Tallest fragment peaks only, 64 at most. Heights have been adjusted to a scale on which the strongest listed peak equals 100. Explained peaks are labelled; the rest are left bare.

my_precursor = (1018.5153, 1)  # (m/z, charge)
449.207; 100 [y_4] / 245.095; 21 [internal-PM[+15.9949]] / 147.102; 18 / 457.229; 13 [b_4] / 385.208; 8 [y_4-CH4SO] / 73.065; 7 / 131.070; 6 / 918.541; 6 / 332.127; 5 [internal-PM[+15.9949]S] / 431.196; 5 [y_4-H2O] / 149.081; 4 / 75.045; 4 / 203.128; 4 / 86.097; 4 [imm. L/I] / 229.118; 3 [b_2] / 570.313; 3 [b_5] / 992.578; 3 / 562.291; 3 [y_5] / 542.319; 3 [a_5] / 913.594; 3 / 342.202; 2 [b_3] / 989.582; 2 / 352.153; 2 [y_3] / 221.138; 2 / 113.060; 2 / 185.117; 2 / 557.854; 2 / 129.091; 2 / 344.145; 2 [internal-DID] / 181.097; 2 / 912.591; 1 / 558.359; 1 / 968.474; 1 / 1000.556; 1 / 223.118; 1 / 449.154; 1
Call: LDIDIPM[+15.9949]SV
ID confidence: 0.85
Runners-up: LDLDIPM[+15.9949]SV (0.15)
Leucine and isoleucine cannot be told apart here.
Modified residues: oxidation on M7; Chemical formula: C44H75N9O16S; Precursor mass error: +2.7 ppm; Share of listed intensity explained: 70%

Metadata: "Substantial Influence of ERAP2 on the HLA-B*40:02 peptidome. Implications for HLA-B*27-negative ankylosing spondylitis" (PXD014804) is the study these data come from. The sample under study is from Homo sapiens. Recorded for this sample: strain: HMy2.C1R transfected with HLA-B*40:02; material: B lymphoblastoid cells; extract: HLA class I-bound peptides (W6/32 immunoaffinity, acid elution). No protease was added before measurement. Acquired on Q Exactive with HCD.